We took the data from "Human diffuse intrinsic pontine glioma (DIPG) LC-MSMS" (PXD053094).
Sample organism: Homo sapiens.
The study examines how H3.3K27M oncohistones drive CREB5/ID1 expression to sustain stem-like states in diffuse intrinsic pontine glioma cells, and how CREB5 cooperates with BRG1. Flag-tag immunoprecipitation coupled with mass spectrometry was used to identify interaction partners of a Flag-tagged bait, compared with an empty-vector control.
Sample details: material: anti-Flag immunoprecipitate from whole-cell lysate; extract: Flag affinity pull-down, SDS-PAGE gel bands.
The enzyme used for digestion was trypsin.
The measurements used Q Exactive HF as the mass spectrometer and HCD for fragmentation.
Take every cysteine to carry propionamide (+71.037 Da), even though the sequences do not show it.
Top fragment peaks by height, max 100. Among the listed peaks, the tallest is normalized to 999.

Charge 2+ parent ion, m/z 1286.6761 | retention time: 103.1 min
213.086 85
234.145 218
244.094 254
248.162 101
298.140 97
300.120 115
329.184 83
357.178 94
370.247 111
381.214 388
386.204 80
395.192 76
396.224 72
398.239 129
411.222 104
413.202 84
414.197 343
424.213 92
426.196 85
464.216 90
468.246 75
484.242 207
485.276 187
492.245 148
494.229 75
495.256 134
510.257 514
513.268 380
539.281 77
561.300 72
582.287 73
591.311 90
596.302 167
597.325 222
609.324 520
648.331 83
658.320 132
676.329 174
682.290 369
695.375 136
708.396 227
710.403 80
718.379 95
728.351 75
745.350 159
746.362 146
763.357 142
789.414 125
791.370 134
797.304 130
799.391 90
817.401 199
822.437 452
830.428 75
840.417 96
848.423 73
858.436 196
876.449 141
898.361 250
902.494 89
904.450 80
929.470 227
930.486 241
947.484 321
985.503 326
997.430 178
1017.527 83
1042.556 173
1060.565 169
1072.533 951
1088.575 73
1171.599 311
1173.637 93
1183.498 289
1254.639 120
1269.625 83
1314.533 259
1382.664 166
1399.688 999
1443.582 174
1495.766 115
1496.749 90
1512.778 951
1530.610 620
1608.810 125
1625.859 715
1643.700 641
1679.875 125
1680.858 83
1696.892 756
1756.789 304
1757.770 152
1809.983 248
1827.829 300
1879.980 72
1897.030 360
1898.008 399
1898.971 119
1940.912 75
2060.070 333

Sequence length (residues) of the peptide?
Residues: 24.

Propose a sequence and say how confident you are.
- DAGLGVYSLALLNNVSYNVVEFSK 0.99

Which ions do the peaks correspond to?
[(234.145, "y2"), (244.094, "b3"), (329.184, "a4"), (357.178, "b4"), (381.214, "y3"), (386.204, "a5"), (414.197, "b5"), (464.216, "NVSY internal"), (485.276, "a6"), (492.245, "y4-H2O"), (495.256, "b6-H2O"), (510.257, "y4"), (513.268, "b6"), (591.311, "y5-H2O"), (609.324, "y5"), (658.320, "b7-H2O"), (676.329, "b7"), (708.396, "y6"), (745.350, "b8-H2O"), (763.357, "b8"), (822.437, "y7"), (858.436, "b9-H2O"), (876.449, "b9"), (929.470, "b10-H2O"), (947.484, "b10"), (985.503, "y8"), (1042.556, "b11-H2O"), (1060.565, "b11"), (1072.533, "y9"), (1171.599, "y10"), (1382.664, "y12-NH3"), (1399.688, "y12"), (1512.778, "y13"), (1608.810, "y14-NH3"), (1625.859, "y14"), (1679.875, "y15-NH3"), (1696.892, "y15"), (1809.983, "y16"), (1879.980, "y17-NH3"), (1897.030, "y17"), (2060.070, "y18")]

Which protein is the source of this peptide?
Cleavage and polyadenylation specificity factor subunit 2 (CPSF2, Q9P2I0), residues 258 to 281.

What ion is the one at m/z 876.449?
The peak at m/z 876.449 belongs to b9, i.e. the first 9 residues (DAGLGVYSL), charge 1+.